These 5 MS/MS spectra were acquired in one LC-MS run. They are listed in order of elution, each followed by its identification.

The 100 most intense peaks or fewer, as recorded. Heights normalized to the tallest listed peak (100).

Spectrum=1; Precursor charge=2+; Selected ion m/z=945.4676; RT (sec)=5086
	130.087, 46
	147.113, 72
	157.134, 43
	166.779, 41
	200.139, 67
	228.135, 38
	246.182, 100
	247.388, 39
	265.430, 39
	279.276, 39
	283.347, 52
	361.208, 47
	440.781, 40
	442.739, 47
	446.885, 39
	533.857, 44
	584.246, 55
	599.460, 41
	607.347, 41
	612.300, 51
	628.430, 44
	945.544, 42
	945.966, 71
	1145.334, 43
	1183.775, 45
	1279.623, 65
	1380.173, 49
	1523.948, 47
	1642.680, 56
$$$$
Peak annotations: y1 +K 147.11, y2 +V 246.18, y3 +D 361.21, y5 +FV 607.35, y11 1279.62, y1-17 130.09
Plausible peptides: {"VKDGPNGQEATWFVDVK": "good, 90%"}
Chemical formula: C85H128N22O27
Calculated monoisotopic mass: 1888.9319 Da
Measured neutral mass: 1888.921 Da

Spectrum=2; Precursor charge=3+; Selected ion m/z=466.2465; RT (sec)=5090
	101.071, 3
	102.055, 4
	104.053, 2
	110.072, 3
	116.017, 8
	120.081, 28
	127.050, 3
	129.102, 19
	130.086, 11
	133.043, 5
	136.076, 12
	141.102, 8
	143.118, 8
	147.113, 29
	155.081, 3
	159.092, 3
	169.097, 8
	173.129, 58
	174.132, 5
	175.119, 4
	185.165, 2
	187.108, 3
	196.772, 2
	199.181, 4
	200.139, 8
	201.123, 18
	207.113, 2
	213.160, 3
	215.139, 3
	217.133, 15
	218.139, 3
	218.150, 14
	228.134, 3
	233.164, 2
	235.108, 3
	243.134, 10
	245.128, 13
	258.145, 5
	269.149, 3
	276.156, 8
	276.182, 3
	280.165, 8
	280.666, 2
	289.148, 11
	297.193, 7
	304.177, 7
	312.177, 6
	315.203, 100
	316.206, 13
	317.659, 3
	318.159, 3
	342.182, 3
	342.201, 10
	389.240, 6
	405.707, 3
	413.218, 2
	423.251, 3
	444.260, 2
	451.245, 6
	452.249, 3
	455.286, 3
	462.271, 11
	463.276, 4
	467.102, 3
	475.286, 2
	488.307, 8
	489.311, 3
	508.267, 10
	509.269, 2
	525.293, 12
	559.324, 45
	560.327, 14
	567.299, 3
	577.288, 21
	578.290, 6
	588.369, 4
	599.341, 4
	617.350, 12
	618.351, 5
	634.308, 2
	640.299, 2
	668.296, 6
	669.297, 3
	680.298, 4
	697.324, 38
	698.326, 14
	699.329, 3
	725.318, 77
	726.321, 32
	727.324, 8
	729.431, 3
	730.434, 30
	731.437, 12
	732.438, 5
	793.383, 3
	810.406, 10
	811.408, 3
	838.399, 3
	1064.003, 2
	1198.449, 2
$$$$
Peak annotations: y1 +K 147.11, y2 +A 218.15, y3 +P 315.20, y4 +F 462.27, y5 +P 559.32, y5(2+) 280.17, y7 +GL 729.43, b2 +RF 304.18, b3 +F 451.25, b4 +G 508.27, b5 +C[Carbamidomethyl] 668.30, b6 +G 725.32, b7 +L 838.40, y1-18 129.10, y1-17 130.09, y2-18 200.14, y2-17 201.12, y3-18 297.19, y4-18 444.26, a2 276.18, a3 423.25, a5 640.30, a6 697.32, a7 810.41, internal-PA-28 141.10, internal-PA 169.10, internal-PF-28 217.13, internal-PF 245.13, internal-PFP 342.18, internal-PFPA 413.22, imm F 120.08, imm C(cam) 133.04, internal-PF-28 13C 218.14, y5(2+) 13C 280.67, y3 13C 316.21, b3 13C 452.25, y4 13C 463.28, b4 13C 509.27, y5 13C 560.33, b5 13C 669.30, a6 13C 698.33, a6 13C2 699.33, b6 13C 726.32, b6 13C2 727.32, a7 13C 811.41
Plausible peptides: {"RFFGC[Carbamidomethyl]GLPFPAK": "firm, 99%"}
Chemical formula: C67H97N17O14S
Calculated monoisotopic mass: 1395.7122 Da
Measured neutral mass: 1395.718 Da

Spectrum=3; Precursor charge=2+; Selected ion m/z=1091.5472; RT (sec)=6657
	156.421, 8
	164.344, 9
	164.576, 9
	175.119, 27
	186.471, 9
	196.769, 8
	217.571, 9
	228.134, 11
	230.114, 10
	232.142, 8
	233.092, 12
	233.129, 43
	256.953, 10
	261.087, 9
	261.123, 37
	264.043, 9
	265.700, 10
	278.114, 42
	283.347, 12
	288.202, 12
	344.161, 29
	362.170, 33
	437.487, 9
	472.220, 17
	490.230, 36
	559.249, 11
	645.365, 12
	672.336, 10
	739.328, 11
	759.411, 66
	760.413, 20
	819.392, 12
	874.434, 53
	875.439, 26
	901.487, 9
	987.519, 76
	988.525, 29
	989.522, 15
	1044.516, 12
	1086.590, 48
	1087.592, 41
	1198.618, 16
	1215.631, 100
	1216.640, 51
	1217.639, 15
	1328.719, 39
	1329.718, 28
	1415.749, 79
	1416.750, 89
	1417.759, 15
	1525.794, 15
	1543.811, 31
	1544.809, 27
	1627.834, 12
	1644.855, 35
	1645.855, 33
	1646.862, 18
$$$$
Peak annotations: y1 +R 175.12, y2 +L 288.20, y5 +TQQ 645.37, y6 +N 759.41, y7 +D 874.43, y8 +L 987.52, y9 +V 1086.59, y10 +E 1215.63, y11 +I 1328.72, y12 +S 1415.75, y13 +Q 1543.81, y14 +T 1644.86, b2 +YN 278.11, y10-17 1198.62, y13-18 1525.79, y14-17 1627.83, b2-17 261.09, internal-TQ 230.11, internal-PY-28 233.13, internal-PY 261.12, internal-PYT-18 344.16, internal-PYT 362.17, internal-PYTQ 490.23, y6 13C 760.41, y7 13C 875.44, y8 13C 988.53, y8 13C2 989.52, y9 13C 1087.59, y10 13C 1216.64, y10 13C2 1217.64, y11 13C 1329.72, y12 13C 1416.75, y12 13C2 1417.76, y13 13C 1544.81, y14 13C 1645.86, y14 13C2 1646.86
Plausible peptides: {"YNPYTQSIEVLDNTQQLR": "firm, 99%"}
Chemical formula: C95H148N26O33
Calculated monoisotopic mass: 2181.0702 Da
Measured neutral mass: 2181.080 Da

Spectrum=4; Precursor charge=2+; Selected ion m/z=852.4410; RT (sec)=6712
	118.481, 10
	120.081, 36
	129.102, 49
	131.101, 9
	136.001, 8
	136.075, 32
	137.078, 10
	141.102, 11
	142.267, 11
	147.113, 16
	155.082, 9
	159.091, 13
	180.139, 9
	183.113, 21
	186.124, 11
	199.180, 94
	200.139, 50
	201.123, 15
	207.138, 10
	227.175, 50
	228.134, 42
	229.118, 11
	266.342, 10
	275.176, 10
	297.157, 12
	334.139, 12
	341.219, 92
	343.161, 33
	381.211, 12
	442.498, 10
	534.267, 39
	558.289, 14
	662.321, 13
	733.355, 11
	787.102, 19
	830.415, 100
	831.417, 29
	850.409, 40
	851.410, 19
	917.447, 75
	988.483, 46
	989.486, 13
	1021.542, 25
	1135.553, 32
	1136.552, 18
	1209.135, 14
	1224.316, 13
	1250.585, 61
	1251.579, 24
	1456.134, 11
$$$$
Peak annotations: y1 +K 147.11, y4 +SNW 534.27, y5 +Q 662.32, y6 +A 733.36, y7 +P 830.42, y8 +S 917.45, y9 +A 988.48, y10 +F 1135.55, y11 +D 1250.59, b2 +LI 227.18, b3 +N 341.22, y1-18 129.10, a2 199.18, internal-IN-28 200.14, internal-ID-28 201.12, internal-IN 228.13, internal-ID 229.12, internal-PAQ 297.16, internal-DFA 334.14, internal-NID 343.16, imm F 120.08, imm W 159.09, y7 13C 831.42, y9 13C 989.49, y10 13C 1136.55, y11 13C 1251.58
Plausible peptides: {"LINIDFASPAQSNWK": "firm, 99%"}
Chemical formula: C78H118N20O23
Calculated monoisotopic mass: 1702.8679 Da
Measured neutral mass: 1702.867 Da

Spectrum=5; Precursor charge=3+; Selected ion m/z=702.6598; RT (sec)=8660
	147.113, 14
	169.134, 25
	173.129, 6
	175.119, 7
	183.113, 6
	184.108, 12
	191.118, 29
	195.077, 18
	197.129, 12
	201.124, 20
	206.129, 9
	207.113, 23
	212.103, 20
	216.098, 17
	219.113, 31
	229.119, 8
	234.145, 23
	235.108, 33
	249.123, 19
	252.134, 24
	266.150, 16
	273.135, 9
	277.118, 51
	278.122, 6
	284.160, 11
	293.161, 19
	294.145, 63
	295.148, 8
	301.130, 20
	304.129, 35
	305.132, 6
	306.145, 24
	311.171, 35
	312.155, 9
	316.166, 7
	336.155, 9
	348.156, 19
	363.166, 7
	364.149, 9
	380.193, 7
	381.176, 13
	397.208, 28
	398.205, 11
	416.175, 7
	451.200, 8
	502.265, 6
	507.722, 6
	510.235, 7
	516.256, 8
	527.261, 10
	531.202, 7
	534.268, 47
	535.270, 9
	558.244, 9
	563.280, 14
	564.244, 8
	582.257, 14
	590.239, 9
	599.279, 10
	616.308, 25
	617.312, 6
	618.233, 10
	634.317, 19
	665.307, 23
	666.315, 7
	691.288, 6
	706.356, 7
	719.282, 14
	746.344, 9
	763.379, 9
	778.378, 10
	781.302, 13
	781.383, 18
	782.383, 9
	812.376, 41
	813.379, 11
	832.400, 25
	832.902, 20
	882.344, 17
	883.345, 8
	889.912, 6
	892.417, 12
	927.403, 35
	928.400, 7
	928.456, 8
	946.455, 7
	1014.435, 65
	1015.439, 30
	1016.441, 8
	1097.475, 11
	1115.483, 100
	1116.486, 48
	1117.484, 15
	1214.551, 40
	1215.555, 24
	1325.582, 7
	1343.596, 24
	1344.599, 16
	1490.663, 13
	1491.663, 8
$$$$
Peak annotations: y1 +K 147.11, y2 +S 234.15, y3 +Y 397.21, y4 +H 534.27, y5 +M 665.31, y6 +F 812.38, y7 +D 927.40, y8 +S 1014.44, y8(2+) 507.72, y9 +T 1115.48, y9(2+) 558.24, y10 +V 1214.55, y11 +E 1343.60, y12 +F 1490.66, b2 +NP 212.10, b3 +V 311.17, b4 +S 398.21, b6 +FA 616.31, b7 +F 763.38, b8 +E 892.42, y4-18 516.26, y9-18 1097.48, y11-18 1325.58, b2-17 195.08, b3-18 293.16, b3-17 294.15, b4-18 380.19, b4-17 381.18, b5-18 527.26, b6-17 599.28, b7-17 746.34, a2 184.11, internal-PV-28 169.13, internal-VT-28 173.13, internal-VT-18 183.11, internal-FA-28 191.12, internal-PV 197.13, internal-VT 201.12, internal-SF-28 207.11, internal-FA 219.11, internal-EV 229.12, internal-SF 235.11, internal-FE-28 249.12, internal-PVS-18 266.15, internal-HY-28 273.14, internal-FE 277.12, internal-PVS 284.16, internal-HY 301.13, internal-SFA 306.15, internal-AFE 348.16, internal-FMH 416.18, internal-PVSFA 502.27, internal-DFMH 531.20, internal-FE 13C 278.12, b3-17 13C 295.15, y4 13C 535.27, b6 13C 617.31, y5 13C 666.32, y6 13C 813.38, y7 13C 928.40, y8 13C 1015.44, y8 13C2 1016.44, y9 13C 1116.49, y9 13C2 1117.48, y10 13C 1215.56, y11 13C 1344.60, y12 13C 1491.66
Plausible peptides: {"NPVSFAFEVTSDFMHYSK": "firm, 99%"}
Chemical formula: C97H136N22O29S
Calculated monoisotopic mass: 2104.9564 Da
Measured neutral mass: 2104.958 Da

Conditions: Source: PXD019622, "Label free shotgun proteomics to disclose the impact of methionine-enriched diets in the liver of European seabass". organism=Dicentrarchus labrax. Sample conditions: material: liver; time: 85 days of feeding. The sample was digested using trypsin. Mass spectrometer used: Q Exactive.